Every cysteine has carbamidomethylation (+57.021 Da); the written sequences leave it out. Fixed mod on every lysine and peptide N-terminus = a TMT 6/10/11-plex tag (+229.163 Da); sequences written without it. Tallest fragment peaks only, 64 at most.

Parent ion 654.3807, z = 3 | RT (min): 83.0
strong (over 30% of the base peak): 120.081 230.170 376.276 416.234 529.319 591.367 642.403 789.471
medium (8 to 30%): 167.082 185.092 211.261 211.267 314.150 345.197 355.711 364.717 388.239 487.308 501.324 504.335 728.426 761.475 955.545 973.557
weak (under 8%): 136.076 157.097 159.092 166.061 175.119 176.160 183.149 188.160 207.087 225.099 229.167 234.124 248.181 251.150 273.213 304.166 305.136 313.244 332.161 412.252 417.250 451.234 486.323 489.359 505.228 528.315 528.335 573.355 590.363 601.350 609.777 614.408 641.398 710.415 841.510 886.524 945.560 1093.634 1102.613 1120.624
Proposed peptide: DAILFPSFIHSQK (50%); else DALLFPSFIHSQK (50%)
I/L variants: identical fragment masses.
Matched peaks, taking the likeliest candidate: 376.276: y1 | 504.335: y2 | 591.367: y3 | 728.426: y4 | 364.717: y4++ | 841.510: y5 | 345.197: b1 | 416.234: b2 | 529.319: b3 | 642.403: b4 | 789.471: b5 | 886.524: b6 | 973.557: b7 | 1120.624: b8 | 486.323: y2-H2O | 487.308: y2-NH3 | 573.355: y3-H2O | 710.415: y4-H2O | 355.711: y4-H2O++ | 412.252: y5-H2O++ | 955.545: b7-H2O | 1102.613: b8-H2O | 388.239: a2 | 501.324: a3 | 614.408: a4 | 761.475: a5 | 945.560: a7 | 157.097: internal PS-CO | 167.082: internal PS-H2O | 185.092: internal PS | 207.087: internal HS-H2O | 225.099: internal HS | 251.150: internal IH | 314.150: internal FPS-H2O | 332.161: internal FPS | 120.081: immonium F | 230.170: tag ion

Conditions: Taxon: Mus musculus. Sample details: material: liver. Enzymatic digestion was performed using trypsin. Spectra were acquired on Q Exactive HF.